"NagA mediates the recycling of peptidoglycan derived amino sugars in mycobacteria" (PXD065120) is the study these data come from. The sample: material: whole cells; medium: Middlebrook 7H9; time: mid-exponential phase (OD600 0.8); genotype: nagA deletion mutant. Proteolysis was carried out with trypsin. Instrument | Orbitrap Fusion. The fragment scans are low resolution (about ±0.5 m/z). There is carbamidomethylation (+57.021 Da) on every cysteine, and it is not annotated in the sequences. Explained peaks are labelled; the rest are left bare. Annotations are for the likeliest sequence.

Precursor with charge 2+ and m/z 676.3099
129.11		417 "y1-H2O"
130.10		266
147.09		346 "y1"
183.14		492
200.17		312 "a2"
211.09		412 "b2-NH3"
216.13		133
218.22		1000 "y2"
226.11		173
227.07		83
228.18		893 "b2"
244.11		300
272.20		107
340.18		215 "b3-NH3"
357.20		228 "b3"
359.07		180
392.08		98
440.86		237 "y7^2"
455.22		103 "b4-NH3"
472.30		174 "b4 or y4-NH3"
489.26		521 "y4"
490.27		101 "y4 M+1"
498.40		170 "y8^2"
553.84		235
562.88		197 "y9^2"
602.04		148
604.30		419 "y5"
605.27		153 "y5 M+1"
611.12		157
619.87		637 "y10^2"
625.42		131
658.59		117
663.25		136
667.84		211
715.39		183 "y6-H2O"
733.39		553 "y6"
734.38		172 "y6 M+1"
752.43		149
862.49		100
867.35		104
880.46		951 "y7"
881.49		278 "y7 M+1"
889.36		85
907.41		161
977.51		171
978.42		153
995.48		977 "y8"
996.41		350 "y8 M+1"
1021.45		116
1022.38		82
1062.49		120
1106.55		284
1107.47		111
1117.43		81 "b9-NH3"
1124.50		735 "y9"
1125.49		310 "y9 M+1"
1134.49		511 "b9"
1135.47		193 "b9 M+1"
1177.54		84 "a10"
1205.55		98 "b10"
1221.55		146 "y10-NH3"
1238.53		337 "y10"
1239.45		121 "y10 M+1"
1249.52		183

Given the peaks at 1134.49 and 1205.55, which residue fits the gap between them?
Spacing 71.06 -> alanine (A), residue mass 71.04.

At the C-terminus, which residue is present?
Lysine, K.

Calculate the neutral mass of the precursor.
The neutral mass is 1350.605 Da, from (m/z − 1.00728) × 2.

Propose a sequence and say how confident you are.
LNEDFEDRDAK - 99%

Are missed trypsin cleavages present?
1, located after R8.

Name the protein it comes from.
Alkyl hydroperoxide reductase C (MSMEG_4891, A0R1V9), residues 71 to 81.

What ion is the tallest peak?
Ion y2 is the peak at m/z 218.22: the last 2 residues (AK), charge 1+.